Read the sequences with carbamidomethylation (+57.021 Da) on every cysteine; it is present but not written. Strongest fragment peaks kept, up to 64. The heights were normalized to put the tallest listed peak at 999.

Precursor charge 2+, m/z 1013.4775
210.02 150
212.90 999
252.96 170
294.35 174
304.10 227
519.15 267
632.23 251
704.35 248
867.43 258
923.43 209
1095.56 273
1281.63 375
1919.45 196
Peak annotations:
y9	1281.63
y8	1095.56
b4	519.15
y6	867.43
b5	632.23
Suggested sequence: CDENILWLDYK[+42.0106]NICK
Conf.: probable
Modifications: acetylation on K11
Molecular formula: C89H136N22O28S2
Precursor error: +3.4 ppm
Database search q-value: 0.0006
Protein: Pyruvate kinase PKM (PKM, P14618)
Protein positions: 152-166

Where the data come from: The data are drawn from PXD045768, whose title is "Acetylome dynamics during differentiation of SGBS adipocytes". In terms of species, the sample is from Homo sapiens. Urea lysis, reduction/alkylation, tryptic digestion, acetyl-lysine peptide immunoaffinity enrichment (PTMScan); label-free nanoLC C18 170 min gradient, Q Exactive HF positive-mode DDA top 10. Experimental condition: strain: SGBS; material: differentiating adipocytes (cells); treatment: adipogenic differentiation; extract: acetyl-lysine immunoaffinity enriched peptides. Protein digestion was performed with trypsin. Instrument: Q Exactive HF.